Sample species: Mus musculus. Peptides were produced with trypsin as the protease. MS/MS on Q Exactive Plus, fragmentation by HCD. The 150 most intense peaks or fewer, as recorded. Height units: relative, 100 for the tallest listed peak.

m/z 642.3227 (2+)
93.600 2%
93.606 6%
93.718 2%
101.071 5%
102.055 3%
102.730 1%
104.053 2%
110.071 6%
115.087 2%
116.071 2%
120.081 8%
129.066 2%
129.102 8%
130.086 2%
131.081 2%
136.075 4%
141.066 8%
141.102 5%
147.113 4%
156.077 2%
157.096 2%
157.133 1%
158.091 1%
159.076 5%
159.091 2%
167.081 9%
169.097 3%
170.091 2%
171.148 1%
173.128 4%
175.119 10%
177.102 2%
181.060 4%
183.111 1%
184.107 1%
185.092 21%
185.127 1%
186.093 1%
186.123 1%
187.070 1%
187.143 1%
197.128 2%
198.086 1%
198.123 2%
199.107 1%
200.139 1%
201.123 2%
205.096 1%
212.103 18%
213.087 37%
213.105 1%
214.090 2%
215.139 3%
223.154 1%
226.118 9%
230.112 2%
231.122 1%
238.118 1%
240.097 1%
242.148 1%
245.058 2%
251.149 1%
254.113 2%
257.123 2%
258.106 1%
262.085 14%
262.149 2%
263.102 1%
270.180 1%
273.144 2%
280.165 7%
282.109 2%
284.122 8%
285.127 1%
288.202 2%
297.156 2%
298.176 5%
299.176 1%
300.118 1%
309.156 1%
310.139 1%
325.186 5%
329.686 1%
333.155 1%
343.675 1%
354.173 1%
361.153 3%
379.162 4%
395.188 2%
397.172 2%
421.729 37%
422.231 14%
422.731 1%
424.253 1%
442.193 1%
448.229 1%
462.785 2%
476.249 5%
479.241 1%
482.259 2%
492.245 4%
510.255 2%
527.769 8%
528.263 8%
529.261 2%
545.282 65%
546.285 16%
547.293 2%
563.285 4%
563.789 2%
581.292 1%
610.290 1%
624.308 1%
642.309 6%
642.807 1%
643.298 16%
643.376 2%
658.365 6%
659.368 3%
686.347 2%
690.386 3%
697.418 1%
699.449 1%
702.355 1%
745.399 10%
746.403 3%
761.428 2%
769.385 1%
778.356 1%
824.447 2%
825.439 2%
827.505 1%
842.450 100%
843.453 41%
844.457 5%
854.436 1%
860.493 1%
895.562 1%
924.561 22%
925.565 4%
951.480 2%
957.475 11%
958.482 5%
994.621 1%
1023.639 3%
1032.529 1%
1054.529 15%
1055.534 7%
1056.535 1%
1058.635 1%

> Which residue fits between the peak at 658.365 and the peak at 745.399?
Difference 87.034, in line with serine (S) (residue mass 87.032).

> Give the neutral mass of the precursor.
1282.631 Da, where the mass equals 2 times (m/z − 1.00728).

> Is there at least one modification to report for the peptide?
No, none.

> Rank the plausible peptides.
- ASAPDPSIPWSR (confidence 0.99)

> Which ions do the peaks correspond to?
[(131.08, "a2"), (141.07, "b2-H2O"), (141.10, "AP-CO internal"), (157.10, "PS-CO internal"), (158.09, "y1-NH3"), (159.08, "b2"), (159.09, "W immonium"), (167.08, "PS-H2O internal"), (169.10, "AP internal"), (173.13, "SI-CO internal"), (175.12, "y1"), (183.11, "SI-H2O internal"), (185.09, "PS internal"), (186.09, "PS internal iso1"), (201.12, "SI internal"), (212.10, "b3-H2O"), (213.09, "PD internal"), (213.11, "b3-H2O iso1"), (214.09, "PD internal iso1"), (230.11, "b3"), (262.15, "y2"), (280.17, "PSI-H2O internal"), (282.11, "DPS-H2O internal"), (284.12, "APD internal"), (285.13, "APD internal iso1"), (298.18, "PSI internal"), (300.12, "DPS internal"), (309.16, "b4-H2O"), (310.14, "PDP internal"), (397.17, "PDPS internal"), (421.73, "y7^2"), (422.23, "y7^2 iso1"), (422.73, "y7^2 iso2"), (442.19, "b5"), (448.23, "y3"), (479.24, "y8^2"), (510.26, "PDPSI internal"), (527.77, "y9^2"), (545.28, "y4"), (546.29, "y4 iso1"), (547.29, "y4 iso2"), (563.29, "y10^2"), (563.79, "y10^2 iso1"), (658.37, "y5"), (659.37, "y5 iso1"), (745.40, "y6"), (746.40, "y6 iso1"), (824.45, "y7-H2O"), (842.45, "y7"), (843.45, "y7 iso1"), (844.46, "y7 iso2"), (957.48, "y8"), (958.48, "y8 iso1"), (1054.53, "y9"), (1055.53, "y9 iso1"), (1056.54, "y9 iso2")]
Likely also present: NM(ox)VPQQALVIR [z=2] - b2 262.09, y2 288.20, b3 361.15, y6 699.45, y7 827.51, y8 924.56